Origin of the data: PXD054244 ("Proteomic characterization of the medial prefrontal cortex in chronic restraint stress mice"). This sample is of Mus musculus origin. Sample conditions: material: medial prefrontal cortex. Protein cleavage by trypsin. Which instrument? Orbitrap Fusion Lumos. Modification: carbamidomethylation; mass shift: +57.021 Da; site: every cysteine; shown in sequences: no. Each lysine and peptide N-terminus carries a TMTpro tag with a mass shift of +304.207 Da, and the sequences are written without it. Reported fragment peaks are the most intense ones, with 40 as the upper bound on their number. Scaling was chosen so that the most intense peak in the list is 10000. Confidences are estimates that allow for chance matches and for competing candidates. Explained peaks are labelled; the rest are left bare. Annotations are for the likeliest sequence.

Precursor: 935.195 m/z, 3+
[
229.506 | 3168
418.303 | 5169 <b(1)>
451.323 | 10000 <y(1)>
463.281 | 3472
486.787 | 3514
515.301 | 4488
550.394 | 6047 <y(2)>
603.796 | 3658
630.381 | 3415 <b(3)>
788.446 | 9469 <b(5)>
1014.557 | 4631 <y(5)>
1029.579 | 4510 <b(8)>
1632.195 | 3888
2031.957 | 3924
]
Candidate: LPDSALAGLAYSNLVYDWVK (fairly high, 90%)
Molecular formula: C119[13C]14H205N25[15N]4O36
Intensity explained: 62%
Bonds covered: 7 of 19
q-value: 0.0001
Precursor neutral mass: 2802.563 Da
Residues whose order the peaks leave open: P2-D3, S4-A5, L6-G8, L9-V15, Y16-W18